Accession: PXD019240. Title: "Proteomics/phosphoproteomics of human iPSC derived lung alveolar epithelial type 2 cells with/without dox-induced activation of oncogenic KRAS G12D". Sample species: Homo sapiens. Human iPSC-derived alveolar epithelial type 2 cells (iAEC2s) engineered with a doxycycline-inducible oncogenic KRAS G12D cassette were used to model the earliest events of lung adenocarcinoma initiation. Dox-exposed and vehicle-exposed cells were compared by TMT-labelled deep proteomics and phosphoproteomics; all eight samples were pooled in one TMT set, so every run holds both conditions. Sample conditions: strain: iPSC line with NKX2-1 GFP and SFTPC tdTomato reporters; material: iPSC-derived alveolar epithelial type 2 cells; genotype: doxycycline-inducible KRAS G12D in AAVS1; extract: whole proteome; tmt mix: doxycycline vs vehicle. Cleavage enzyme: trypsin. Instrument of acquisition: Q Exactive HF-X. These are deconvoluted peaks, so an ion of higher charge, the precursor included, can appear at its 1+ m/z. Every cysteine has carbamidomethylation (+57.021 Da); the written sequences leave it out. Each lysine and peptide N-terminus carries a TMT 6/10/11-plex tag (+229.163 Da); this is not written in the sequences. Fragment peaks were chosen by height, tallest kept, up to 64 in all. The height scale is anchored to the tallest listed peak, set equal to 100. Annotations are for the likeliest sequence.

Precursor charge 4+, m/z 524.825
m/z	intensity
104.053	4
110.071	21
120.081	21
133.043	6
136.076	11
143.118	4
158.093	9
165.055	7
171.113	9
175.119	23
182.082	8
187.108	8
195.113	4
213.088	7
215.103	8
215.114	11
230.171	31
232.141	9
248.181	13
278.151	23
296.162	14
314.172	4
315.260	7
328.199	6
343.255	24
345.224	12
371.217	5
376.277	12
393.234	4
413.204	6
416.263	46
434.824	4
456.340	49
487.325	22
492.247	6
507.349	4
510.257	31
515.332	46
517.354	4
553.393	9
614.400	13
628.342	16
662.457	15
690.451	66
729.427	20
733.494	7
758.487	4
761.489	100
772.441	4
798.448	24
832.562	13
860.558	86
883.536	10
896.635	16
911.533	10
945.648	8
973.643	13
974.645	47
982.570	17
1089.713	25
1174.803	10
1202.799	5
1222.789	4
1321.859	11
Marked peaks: {"b5+": 761.489, "b6+": 860.558, "b4+": 690.451, "b2+": 456.340, "y5+": 515.332, "y4+": 416.263, "internal PPTVD": 510.257, "tag ion": 230.171, "b1+": 343.255, "y1+": 175.119, "internal PPT-H2O": 278.151, "b7++": 487.325, "imm. H": 110.071, "y7+": 729.427, "a4+": 662.457, "internal PPT": 296.162, "y6+": 614.400, "b7+": 973.643, "a6+": 832.562, "y3+": 345.224, "y2-NH3+": 215.114, "y9-H2O+": 911.533, "y2+": 232.141, "internal AV": 171.113, "y1-NH3+": 158.093, "b3+": 553.393, "internal VD-CO": 187.108, "internal VD": 215.103, "a7+": 945.648, "a1+": 315.260, "a5+": 733.494, "y3-NH3+": 328.199, "internal PTVD": 413.204, "internal VDV": 314.172, "internal PP": 195.113, "internal AV-CO": 143.118}
Likeliest peptide: LIPHAVLPPTVDVVALGR
Probability: 99%
Modified residues: only the fixed ones; Theoretical neutral mass: 2095.2720 Da; Matched intensity: 72%; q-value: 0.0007; From protein: NHS-like protein 3 (NHSL3, Q9P206); Protein's organism: Homo sapiens; Precursor neutral mass: 2095.271 Da; Stretches of unproven order: P8-V11